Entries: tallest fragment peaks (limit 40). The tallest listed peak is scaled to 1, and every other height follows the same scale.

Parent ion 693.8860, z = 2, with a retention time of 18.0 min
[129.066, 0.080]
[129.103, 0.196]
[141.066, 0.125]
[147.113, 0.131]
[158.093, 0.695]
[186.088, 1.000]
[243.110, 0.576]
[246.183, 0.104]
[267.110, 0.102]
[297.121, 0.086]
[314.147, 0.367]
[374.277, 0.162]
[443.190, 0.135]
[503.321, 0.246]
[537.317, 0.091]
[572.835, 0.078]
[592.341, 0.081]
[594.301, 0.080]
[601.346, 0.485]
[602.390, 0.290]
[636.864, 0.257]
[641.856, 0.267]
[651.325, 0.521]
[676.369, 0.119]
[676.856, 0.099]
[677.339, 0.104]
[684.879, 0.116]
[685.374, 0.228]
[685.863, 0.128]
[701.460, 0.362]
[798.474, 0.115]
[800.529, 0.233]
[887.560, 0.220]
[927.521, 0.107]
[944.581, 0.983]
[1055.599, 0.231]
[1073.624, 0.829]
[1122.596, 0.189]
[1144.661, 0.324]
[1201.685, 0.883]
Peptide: NAGAEGSVVVEKVK (very strong)
PTMs: none; Elemental formula: C59H103N17O21; Error: +4.3 ppm; Intensity explained: 81%; Bond coverage: 13 of 13; Protein: Chaperonin GroEL (groEL, A0A1M6E6S5); Location: 456-469; Peptide ends: one end was not made by the enzyme; Residues whose order the peaks leave open: none
Fragment assignments:
[129.066, 0.080] "internal AG"
[129.103, 0.196] "y1-H2O"
[141.066, 0.125] "?"
[147.113, 0.131] "y1"
[158.093, 0.695] "a2"
[186.088, 1.000] "b2"
[243.110, 0.576] "b3"
[246.183, 0.104] "y2"
[267.110, 0.102] "?"
[297.121, 0.086] "b4-NH3"
[314.147, 0.367] "b4"
[374.277, 0.162] "y3"
[443.190, 0.135] "b5"
[503.321, 0.246] "y4"
[537.317, 0.091] "y10++"
[572.835, 0.078] "y11++"
[592.341, 0.081] "y12-H2O++"
[594.301, 0.080] "?"
[601.346, 0.485] "y12++"
[602.390, 0.290] "y5"
[636.864, 0.257] "y13++"
[641.856, 0.267] "?"
[651.325, 0.521] "?"
[676.369, 0.119] "?"
[676.856, 0.099] "?"
[677.339, 0.104] "?"
[684.879, 0.116] "precursor-H2O++"
[685.374, 0.228] "precursor-NH3++"
[685.863, 0.128] "?"
[701.460, 0.362] "y6"
[798.474, 0.115] "?"
[800.529, 0.233] "y7"
[887.560, 0.220] "y8"
[927.521, 0.107] "?"
[944.581, 0.983] "y9"
[1055.599, 0.231] "?"
[1073.624, 0.829] "y10"
[1122.596, 0.189] "?"
[1144.661, 0.324] "y11"
[1201.685, 0.883] "y12"

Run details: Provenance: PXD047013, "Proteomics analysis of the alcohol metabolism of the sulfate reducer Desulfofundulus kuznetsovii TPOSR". Species sampled: Desulfofundulus sp. TPOSR. Recorded for this sample: strain: TPOSR (DSM 110707); genome: GCF_011393055.1; material: cells; treatment: lactate (20 mM) as electron donor; time: mid-exponential phase. The proteins were cleaved with trypsin. For these measurements the instrument was Orbitrap Exploris 480 and fragmentation was done by HCD.